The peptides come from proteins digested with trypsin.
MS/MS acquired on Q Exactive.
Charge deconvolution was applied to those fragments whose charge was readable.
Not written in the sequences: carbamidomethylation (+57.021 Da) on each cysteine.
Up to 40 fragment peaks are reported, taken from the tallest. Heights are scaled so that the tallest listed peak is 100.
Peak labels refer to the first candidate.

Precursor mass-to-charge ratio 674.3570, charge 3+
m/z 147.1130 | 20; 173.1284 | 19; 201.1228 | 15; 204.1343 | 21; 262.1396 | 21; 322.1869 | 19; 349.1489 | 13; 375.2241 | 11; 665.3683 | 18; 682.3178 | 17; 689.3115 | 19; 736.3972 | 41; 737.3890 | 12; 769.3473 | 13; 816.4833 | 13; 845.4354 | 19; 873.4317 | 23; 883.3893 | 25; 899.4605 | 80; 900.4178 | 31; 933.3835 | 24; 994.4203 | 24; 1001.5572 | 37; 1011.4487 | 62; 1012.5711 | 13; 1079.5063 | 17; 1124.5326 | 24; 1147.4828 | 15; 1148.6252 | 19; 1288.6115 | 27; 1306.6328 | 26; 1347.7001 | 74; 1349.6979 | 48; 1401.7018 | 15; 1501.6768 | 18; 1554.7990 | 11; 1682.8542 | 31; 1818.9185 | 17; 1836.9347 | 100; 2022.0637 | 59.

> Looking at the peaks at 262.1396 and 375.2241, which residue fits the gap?
The spacing of 113.0845 matches leucine or isoleucine (L/I), whose residue mass is 113.0841.

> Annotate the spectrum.
147.11 (y1), 262.14 (y2), 375.22 (y3), 816.48 (y7), 1001.56 (y9), 1148.63 (y10), 1836.93 (y16), 322.19 (b3), 873.43 (b8), 1306.63 (b12), 1554.80 (y14-NH3), 1682.85 (y15-NH3), 1818.92 (y16-H2O), 1288.61 (b12-H2O), 1401.70 (b13-H2O), 845.44 (a8)

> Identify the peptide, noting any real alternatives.
- ALHQQASHFGQTLVQLDK: 99%

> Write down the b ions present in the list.
b3, b8 and b12.